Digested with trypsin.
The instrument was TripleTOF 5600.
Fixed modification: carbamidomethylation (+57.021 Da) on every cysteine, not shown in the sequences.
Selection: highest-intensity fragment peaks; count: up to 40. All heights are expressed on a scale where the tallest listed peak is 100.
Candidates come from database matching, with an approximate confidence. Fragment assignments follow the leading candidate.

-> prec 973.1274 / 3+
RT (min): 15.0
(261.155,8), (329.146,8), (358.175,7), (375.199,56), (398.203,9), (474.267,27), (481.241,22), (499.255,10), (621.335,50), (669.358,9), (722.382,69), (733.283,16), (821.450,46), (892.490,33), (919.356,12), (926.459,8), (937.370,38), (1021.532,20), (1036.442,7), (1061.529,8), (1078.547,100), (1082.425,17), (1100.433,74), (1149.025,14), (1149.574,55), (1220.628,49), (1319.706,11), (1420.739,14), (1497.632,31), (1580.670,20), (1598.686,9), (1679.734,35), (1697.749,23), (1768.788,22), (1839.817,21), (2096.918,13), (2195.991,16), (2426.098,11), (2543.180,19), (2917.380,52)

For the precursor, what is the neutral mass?
2916.360 Da, calculated as (m/z − 1.00728) × 3.

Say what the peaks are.
261.16 (y2 +NK) | 375.20 (y3 +N) | 474.27 (y4 +V) | 621.34 (y5 +F) | 722.38 (y6 +T) | 821.45 (y7 +V) | 892.49 (y8 +A) | 1021.53 (y9 +E) | 1078.55 (y10 +G) | 1220.63 (y12 +AA) | 1319.71 (y13 +V) | 1420.74 (y14 +T) | 733.28 (b8) | 937.37 (b10 +GF) | 1100.43 (b11 +Y) | 1497.63 (b15) | 1598.69 (b16 +T) | 1697.75 (b17 +V) | 1768.79 (b18 +A) | 1839.82 (b19 +A) | 2096.92 (b22 +GEA) | 2195.99 (b23 +V) | 2543.18 (b26 +TFV) | 358.18 (y3-NH3) | 1061.53 (y10-NH3) | 919.36 (b10-H2O) | 1036.44 (b11-CH4SO) | 1082.43 (b11-H2O) | 1580.67 (b16-H2O) | 1679.73 (b17-H2O) | 2426.10 (b25-H2O) | 2917.38 (parent) | 329.15 (internal AAGE) | 398.20 (internal PSNV) | 481.24 (internal LGFY) | 499.26 (internal PSNVT)

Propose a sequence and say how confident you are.
M[Oxidation]GADDGGLGFYPSNVTVAAGEAVTFVNNK (99%)

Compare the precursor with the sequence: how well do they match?
Expected m/z 973.1273; deviation +0.1 ppm.

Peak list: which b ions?
b8, b10, b11, b15, b16, b17, b18, b19, b22, b23 and b26.